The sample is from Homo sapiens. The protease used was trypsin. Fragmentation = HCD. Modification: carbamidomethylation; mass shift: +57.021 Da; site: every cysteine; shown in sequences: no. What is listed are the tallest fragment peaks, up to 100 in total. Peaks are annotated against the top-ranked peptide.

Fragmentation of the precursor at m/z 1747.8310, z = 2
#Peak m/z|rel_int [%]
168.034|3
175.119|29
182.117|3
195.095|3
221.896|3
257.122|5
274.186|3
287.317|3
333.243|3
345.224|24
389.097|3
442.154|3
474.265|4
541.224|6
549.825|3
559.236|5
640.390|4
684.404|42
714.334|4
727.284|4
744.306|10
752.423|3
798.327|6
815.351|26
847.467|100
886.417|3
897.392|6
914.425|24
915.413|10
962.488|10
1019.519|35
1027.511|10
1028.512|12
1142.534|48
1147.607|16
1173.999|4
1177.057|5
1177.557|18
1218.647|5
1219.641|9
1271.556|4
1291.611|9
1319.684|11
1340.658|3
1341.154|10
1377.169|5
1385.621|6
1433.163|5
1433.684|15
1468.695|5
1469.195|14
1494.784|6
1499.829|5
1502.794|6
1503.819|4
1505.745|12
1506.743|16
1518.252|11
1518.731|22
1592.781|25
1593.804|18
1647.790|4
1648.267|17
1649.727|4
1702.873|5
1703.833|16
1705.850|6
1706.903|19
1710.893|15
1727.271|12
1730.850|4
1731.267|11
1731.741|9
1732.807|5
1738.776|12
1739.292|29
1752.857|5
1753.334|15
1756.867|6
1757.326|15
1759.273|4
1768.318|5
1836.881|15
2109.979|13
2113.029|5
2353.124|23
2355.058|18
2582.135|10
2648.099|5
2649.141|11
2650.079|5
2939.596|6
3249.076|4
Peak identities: 175.119 -> y1, 274.186 -> y2, 345.224 -> y3, 474.265 -> y4, 684.404 -> y6, 847.467 -> y7, 962.488 -> y8, 1019.519 -> y9, 1147.607 -> y10, 1218.647 -> y11, 1319.684 -> y12, 1505.745 -> y14, 1592.781 -> y15, 1705.850 -> y16, 1836.881 -> y17, 2353.124 -> y22, 1177.057 -> y22^2+, 1340.658 -> y25^2+, 1433.163 -> y27^2+, 1468.695 -> y28^2+, 1518.252 -> y29^2+, 1647.790 -> y32^2+, 559.236 -> b6, 744.306 -> b8, 815.351 -> b9, 914.425 -> b10, 1027.511 -> b11, 1142.534 -> b12, 1385.621 -> b15, 442.154 -> b5-H2O, 541.224 -> b6-H2O, 727.284 -> b8-NH3, 798.327 -> b9-NH3, 897.392 -> b10-NH3, 1739.292 -> prec-NH3^2+, 257.122 -> int. ANA, 1028.512 -> b11 iso1, 1341.154 -> y25^2+ iso1, 1469.195 -> y28^2+ iso1, 1506.743 -> y14 iso1
Ranking:
  AEGSDVANAVLDGADCIMLSGETAKGDYPLEAVR: almost certain, 99%
Modifications: only the fixed ones
Theoretical neutral mass: 3493.6341 Da
Precursor error: +3.8 ppm
Protein match: Pyruvate kinase PKM (PKM, P14618)
Species: Homo sapiens
Precursor neutral mass: 3493.647 Da
Residues whose order the peaks leave open: A1-E2, G3-D5, G13-D15, C16-I17, G21-E22, P29-L30